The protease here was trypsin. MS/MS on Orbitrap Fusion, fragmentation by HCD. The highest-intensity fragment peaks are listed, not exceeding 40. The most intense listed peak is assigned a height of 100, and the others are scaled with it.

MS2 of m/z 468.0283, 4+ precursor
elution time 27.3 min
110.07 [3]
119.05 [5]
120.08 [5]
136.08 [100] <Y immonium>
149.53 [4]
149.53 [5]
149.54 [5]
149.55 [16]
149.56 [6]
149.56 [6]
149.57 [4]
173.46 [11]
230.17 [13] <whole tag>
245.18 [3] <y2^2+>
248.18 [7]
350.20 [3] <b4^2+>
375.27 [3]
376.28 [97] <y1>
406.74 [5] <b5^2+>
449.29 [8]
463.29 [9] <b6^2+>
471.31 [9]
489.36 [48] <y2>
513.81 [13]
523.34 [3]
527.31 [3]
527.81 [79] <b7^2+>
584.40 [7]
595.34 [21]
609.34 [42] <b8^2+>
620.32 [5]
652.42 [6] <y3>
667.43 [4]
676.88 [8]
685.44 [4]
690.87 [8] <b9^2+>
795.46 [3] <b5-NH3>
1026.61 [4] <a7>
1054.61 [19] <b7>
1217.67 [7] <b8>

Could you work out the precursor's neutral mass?
M = (m/z − 1.00728) × 4 = 1868.084 Da.

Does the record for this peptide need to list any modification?
Yes. Reportable: a TMT 6/10/11-plex tag on the N-terminus and a TMT 6/10/11-plex tag on K11.

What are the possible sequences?
1. (tmt)-SRPELLEYYIK(tmt) (99%)